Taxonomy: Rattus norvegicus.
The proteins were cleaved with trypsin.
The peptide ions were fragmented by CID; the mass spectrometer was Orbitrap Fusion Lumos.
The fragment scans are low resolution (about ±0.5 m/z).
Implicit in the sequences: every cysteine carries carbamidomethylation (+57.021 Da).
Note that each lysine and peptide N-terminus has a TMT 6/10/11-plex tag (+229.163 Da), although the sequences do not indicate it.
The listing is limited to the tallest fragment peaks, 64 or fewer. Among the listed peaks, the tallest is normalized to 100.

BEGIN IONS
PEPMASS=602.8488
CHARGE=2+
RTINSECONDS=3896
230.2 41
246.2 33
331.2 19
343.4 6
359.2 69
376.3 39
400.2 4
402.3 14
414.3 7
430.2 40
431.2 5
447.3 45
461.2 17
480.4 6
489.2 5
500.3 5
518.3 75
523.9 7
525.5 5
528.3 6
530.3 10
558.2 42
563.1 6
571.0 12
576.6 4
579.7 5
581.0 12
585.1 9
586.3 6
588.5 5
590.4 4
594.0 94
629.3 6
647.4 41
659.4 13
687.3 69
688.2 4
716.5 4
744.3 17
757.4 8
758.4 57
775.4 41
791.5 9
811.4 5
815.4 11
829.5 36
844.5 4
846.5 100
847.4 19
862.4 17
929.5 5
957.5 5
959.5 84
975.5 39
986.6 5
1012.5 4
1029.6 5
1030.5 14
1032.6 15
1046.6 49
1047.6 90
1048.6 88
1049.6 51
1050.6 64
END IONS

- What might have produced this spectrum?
  EAQEAAK 0.99

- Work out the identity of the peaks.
  m/z 331.2: a1
m/z 359.2: b1
m/z 376.3: y1
m/z 402.3: a2
m/z 430.2: b2
m/z 431.2: b2 isotope
m/z 447.3: y2
m/z 500.3: y3-H2O
m/z 518.3: y3
m/z 530.3: a3
m/z 558.2: b3
m/z 594.0: precursor-H2O²⁺
m/z 629.3: y4-H2O
m/z 647.4: y4
m/z 659.4: a4
m/z 687.3: b4
m/z 688.2: b4 isotope
m/z 757.4: y5-H2O
m/z 758.4: b5
m/z 775.4: y5
m/z 811.4: b6-H2O
m/z 829.5: b6
m/z 846.5: y6
m/z 847.4: y6 isotope

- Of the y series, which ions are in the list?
  y1, y2, y3, y4, y5 and y6.

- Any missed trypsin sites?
  It has none.

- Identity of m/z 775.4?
  The ion at m/z 775.4 is y5, corresponding to the last 5 residues (QEAAK), charge 1+.